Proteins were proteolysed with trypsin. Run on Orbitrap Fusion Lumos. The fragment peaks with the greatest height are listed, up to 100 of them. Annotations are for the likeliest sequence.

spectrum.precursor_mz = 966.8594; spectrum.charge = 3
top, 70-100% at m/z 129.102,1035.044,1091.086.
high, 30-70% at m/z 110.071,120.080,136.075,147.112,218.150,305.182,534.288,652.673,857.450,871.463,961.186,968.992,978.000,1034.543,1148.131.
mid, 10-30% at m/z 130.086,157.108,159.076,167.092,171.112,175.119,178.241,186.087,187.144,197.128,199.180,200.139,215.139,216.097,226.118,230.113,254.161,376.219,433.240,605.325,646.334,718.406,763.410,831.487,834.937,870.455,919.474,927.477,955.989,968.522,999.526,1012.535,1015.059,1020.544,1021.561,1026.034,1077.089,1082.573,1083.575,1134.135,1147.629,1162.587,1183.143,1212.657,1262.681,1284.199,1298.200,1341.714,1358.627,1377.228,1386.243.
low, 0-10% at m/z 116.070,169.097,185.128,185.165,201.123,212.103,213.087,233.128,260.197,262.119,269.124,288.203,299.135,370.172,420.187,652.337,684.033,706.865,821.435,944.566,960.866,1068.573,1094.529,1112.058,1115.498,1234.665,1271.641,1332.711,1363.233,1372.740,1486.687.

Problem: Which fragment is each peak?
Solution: 147.112 (y1) | 218.150 (y2) | 305.182 (y3) | 376.219 (y4) | 433.240 (y5) | 534.288 (y6) | 605.325 (y7) | 718.406 (y8) | 831.487 (y9) | 944.566 (y10) | 1021.561 (y20^2) | 254.161 (b2) | 857.450 (b7) | 706.865 (b12^2) | 763.410 (b13^2) | 834.937 (b14^2) | 870.455 (b15^2) | 927.477 (b16^2) | 978.000 (b17^2) | 1034.543 (b18^2) | 1091.086 (b19^2) | 1147.629 (b20^2) | 1183.143 (b21^2) | 129.102 (y1-H2O) | 130.086 (y1-NH3) | 200.139 (y2-H2O) | 201.123 (y2-NH3) | 1363.233 (y26-NH3^2) | 968.992 (b17-H2O^2) | 1026.034 (b18-NH3^2) | 1082.573 (b19-NH3^2) | 1332.711 (b25-NH3^2) | 961.186 (p-NH3^3) | 159.076 (int. TG) | 185.128 (int. IA) | 186.087 (int. AN) | 187.144 (int. TL-CO) | 197.128 (int. TL-H2O) | 212.103 (int. ATG-H2O) | 215.139 (int. TL) | 216.097 (int. NT) | 230.113 (int. ATG) | 120.080 (immonium F) | 1035.044 (b18^2 13C) | 1148.131 (b20^2 13C)

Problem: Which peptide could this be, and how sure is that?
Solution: {"RPFIVEDERGNVIE[+14.0157]ANTLIIATGASAK": "probable"}

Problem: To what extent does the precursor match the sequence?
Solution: Since the calculated m/z is 966.8610, the error works out to -1.6 ppm.

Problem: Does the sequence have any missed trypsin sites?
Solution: The peptide has 1, after R9.